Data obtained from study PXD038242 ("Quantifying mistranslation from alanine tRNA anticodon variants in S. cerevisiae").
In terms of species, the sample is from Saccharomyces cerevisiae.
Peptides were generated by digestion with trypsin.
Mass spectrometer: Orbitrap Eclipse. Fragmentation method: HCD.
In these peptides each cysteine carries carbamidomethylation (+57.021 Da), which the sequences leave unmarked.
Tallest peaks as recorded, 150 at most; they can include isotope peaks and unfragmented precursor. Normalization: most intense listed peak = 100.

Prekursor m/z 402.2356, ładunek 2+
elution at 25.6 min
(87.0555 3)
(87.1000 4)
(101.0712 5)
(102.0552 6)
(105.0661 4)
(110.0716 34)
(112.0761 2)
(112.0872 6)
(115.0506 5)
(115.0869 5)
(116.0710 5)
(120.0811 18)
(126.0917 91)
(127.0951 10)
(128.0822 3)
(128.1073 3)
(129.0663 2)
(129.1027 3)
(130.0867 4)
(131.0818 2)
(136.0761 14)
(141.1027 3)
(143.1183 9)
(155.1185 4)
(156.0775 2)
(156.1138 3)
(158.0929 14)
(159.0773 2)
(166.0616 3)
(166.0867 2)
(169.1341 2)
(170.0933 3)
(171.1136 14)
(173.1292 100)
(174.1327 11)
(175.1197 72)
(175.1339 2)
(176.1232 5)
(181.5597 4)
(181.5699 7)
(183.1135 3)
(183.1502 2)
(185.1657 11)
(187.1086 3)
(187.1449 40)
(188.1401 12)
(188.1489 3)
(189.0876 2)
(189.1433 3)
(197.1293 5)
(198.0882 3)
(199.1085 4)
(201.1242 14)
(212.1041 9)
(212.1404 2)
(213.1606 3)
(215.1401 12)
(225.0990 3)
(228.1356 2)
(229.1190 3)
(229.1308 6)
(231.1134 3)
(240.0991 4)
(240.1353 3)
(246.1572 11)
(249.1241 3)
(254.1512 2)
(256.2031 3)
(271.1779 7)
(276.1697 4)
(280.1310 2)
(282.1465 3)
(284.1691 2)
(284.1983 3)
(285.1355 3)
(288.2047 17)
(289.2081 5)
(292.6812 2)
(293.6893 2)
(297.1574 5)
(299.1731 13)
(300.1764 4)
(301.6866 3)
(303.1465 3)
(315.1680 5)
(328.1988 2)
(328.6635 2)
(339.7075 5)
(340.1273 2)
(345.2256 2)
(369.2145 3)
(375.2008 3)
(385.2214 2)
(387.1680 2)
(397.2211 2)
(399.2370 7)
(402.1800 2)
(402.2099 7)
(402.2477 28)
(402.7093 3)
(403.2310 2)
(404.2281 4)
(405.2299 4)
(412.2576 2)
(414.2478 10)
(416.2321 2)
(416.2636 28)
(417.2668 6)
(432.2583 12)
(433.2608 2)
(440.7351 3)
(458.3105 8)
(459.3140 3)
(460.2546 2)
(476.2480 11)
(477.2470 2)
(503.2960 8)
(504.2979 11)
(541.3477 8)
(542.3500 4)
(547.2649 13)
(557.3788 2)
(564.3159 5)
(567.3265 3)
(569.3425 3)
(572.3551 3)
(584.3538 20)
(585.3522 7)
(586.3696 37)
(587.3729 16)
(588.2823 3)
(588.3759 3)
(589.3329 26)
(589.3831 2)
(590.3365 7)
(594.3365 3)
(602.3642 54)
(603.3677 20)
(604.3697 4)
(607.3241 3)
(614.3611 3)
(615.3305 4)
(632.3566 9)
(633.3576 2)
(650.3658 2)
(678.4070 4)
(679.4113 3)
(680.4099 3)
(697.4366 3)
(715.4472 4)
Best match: TLLTEAR
Chance of being right: 0.98
Other contenders: -
Chemical formula: C34H62N10O12
Calculated mass: 802.4549 Da
Bonds covered: 5 of 6
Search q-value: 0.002
Protein: SAGA complex/transcription factor TFIID complex subunit TAF12 (TAF12, Q03761)
Protein positions: 47-53
Protein's organism: Saccharomyces cerevisiae
Neutral mass: 802.457 Da
Order taken from the database: T1-L2
Matched peaks:
Imm-E 102.0552
Imm-R-NH3 112.0872
y1-NH3 158.0929
y1 175.1197
y1 iso1 176.1232
a2 187.1449
a2 iso1 188.1489
b2-H2O 197.1293
b2 215.1401
y2-NH3 229.1308
y2 246.1572
y3 375.2008
y4 476.2480
y4 iso1 477.2470
y5 589.3329
y5 iso1 590.3365